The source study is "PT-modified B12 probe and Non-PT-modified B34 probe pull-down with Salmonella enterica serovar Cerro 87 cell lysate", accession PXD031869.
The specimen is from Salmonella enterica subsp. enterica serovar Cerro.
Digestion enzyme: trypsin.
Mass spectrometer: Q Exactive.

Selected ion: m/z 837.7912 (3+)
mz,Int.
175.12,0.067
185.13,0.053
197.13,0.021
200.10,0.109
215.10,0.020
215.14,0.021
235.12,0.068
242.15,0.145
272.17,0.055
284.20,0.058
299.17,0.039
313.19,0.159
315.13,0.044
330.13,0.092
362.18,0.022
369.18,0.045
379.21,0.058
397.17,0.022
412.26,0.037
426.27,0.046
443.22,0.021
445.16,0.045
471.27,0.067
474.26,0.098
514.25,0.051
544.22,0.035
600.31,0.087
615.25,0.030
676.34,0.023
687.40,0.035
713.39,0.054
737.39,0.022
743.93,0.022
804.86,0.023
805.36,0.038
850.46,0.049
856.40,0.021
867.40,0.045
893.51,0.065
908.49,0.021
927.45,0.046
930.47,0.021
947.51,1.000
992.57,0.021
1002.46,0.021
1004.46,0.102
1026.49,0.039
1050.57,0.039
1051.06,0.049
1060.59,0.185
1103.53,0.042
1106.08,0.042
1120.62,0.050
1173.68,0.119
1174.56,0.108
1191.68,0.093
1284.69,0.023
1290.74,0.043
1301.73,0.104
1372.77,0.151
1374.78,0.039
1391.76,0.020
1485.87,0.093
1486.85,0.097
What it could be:
1. VAIQADVDDVLAQLIPHIEAQPR: firm, 99%
Error: +1.0 ppm | Explained intensity: 71% | Cleavages seen: 15 of 22 | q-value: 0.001 | Observed mass: 2510.352 Da | Peptide ends: one end was not made by the enzyme
Fragment matches:
y1 175.12
internal-AI 185.13
internal-QA 200.10
internal-DV 215.10
internal-PH 235.12
internal-IQ 242.15
y2 272.17
b3 284.20
internal-AIQ 313.19
internal-QAD 315.13
internal-DVD 330.13
b4 412.26
internal-LAQL 426.27
internal-DDVL 443.22
internal-DVDD 445.16
y4 471.27
y8++ 474.26
y5 600.31
internal-PHIEAQ 676.34
y6 713.39
y7 850.46
b9 927.45
y8-NH3 930.47
y8 947.51
b10 1026.49
y19++ 1050.57
y9 1060.59
y20-NH3++ 1106.08
y10 1173.68
y11-NH3 1284.69
y11 1301.73
y12 1372.77
y13 1485.87